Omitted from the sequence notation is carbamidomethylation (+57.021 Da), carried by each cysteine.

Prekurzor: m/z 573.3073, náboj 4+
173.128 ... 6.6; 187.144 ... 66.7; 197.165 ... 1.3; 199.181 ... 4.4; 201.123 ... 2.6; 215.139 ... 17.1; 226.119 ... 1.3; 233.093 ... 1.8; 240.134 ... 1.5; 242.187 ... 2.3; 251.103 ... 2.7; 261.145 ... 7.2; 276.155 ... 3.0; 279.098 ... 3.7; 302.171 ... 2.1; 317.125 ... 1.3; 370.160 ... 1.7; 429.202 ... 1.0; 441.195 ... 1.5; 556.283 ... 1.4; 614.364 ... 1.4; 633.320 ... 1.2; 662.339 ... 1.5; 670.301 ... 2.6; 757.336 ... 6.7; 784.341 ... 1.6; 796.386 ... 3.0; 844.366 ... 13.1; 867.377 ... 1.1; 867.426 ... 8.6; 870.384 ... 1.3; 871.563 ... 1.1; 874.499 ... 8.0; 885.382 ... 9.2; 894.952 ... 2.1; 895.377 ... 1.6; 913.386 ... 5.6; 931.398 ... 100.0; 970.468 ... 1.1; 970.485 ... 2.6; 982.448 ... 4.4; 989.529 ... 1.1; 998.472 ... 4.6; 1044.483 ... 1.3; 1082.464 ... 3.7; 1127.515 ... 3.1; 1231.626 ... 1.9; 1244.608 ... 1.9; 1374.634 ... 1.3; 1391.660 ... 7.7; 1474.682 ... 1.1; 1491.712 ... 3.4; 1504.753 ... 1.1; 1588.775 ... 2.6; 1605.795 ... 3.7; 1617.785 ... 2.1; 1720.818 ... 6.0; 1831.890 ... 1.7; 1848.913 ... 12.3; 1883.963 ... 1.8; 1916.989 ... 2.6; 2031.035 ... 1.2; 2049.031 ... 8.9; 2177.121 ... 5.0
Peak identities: y15 (1848.913), y17 (2049.031), y7 (874.499), y11 (1391.660), y2 (261.145), y14 (1720.818), y18 (2177.121), y13 (1605.795), y13-NH3 (1588.775), b2 (242.187), y10 (1231.626), b16-H2O (1883.963), y15-NH3 (1831.890), y11-NH3 (1374.634), y17-H2O (2031.035), y8 (989.529), y12 (1504.753)
Ranked matches:
* IKSIKDTICNQDERISKLE - 0.99
Modified residues: only the fixed ones
Formula: C96H168N28O34S
Calculated mass: 2289.1998 Da
Precursor error: +0.1 ppm
Explained intensity: 19%
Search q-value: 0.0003

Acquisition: Origin (species): Homo sapiens. Recorded for this sample: strain: HEK 293T cells (expression host); material: purified recombinant Sgk3 protein; extract: GluC digest. Digested with Glu-C. Recorded on Q Exactive. Charge deconvolution was applied to those fragments whose charge was readable.